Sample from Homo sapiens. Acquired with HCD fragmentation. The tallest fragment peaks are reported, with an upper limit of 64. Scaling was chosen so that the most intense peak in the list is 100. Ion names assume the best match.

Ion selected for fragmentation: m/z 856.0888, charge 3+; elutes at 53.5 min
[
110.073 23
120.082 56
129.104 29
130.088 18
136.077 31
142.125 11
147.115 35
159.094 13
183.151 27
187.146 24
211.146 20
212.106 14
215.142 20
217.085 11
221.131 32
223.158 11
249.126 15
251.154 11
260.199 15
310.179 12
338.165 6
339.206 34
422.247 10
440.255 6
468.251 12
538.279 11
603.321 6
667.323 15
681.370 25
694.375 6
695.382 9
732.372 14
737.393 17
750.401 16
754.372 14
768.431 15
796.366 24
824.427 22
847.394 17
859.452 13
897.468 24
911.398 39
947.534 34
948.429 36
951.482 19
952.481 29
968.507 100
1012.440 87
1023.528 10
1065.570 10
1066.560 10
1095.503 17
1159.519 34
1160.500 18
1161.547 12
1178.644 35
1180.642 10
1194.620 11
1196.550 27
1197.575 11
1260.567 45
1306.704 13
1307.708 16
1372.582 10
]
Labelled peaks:
110.07 → H immonium
120.08 → F immonium
129.10 → y1-18
130.09 → y1-17
147.12 → y1
183.15 → internal PL-28
187.15 → a2
211.15 → internal PL
215.14 → b2
217.09 → internal TD
221.13 → internal TF-28
223.16 → internal IH-28
249.13 → internal TF
251.15 → internal IH
260.20 → y2
339.21 → internal PLQ
440.26 → internal PLQT
538.28 → y4
603.32 → y5-64
667.32 → y5
695.38 → b13-18^2
732.37 → y6-64
750.40 → b7
796.37 → y6
847.39 → y7-64
897.47 → b8
911.40 → y7
951.48 → b9-17
968.51 → b9
1012.44 → y8
1065.57 → b10
1159.52 → y9
1178.64 → b11
1260.57 → y10
1306.70 → b12
1307.71 → b12 iso1
Proposed sequence: ITNNGIHFAPLQTFTDEEM(ox)MIK, probability 65% / ITNNGIHFAPLQTFTDEEMM(ox)IK, probability 35%
The site of the modification is ambiguous.
Precursor neutral mass: 2565.245 Da